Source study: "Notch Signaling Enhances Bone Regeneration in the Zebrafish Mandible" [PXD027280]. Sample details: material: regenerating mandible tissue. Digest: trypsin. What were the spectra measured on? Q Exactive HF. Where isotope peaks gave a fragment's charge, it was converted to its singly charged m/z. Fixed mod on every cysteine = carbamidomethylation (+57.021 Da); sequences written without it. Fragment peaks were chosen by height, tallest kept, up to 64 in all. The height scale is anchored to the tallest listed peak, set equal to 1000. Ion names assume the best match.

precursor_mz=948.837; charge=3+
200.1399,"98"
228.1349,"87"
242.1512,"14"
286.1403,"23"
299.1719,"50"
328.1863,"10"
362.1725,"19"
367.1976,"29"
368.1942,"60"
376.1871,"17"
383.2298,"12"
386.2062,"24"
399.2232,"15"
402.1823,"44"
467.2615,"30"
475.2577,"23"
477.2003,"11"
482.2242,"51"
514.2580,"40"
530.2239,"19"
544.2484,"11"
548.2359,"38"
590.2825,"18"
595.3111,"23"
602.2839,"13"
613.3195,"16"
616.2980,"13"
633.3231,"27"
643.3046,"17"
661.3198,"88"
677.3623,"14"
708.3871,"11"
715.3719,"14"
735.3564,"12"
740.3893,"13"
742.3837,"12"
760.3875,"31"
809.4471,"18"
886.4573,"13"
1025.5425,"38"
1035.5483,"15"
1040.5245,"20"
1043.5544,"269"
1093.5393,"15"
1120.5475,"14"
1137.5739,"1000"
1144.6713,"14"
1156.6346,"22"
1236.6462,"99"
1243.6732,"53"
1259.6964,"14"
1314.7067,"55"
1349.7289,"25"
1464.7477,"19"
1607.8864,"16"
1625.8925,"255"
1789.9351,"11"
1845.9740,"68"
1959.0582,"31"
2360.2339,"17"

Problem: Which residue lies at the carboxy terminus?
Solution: K, lysine.

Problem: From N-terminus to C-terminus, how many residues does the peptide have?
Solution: 26 residues.

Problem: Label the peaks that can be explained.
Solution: 367.20 [y3] | 482.22 [y4] | 595.31 [y5] | 708.39 [y6] | 809.45 [y7] | 1043.55 [y9] | 1156.63 [y10] | 1243.67 [y11] | 1314.71 [y12] | 1625.89 [y15] | 1845.97 [y17] | 1959.06 [y18] | 2360.23 [y21] | 228.13 [b2] | 299.17 [b3] | 386.21 [b4] | 886.46 [b8] | 1025.54 [y9-H2O] | 1607.89 [y15-H2O] | 1035.55 [y19-NH3(2+)] | 368.19 [b4-H2O] | 467.26 [b5-H2O] | 200.14 [a2] | 242.15 [internal-LQ] | 286.14 [internal-IN(deam)G] | 362.17 [internal-YPT] | 383.23 [internal-PTLA] | 399.22 [internal-IIN(deam)G] | 402.18 [internal-CLQ] | 475.26 [internal-YPTL] | 677.36 [internal-PHTIIN(deam)]

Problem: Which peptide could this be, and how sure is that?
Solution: {"NIASVCLQIGYPTLASIPHTIIN(deam)GYK": 0.99}

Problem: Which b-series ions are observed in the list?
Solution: b2, b3, b4 and b8.

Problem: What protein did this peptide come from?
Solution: Large ribosomal subunit protein uL10 (rplp0, Q9PV90), residues 224 to 249.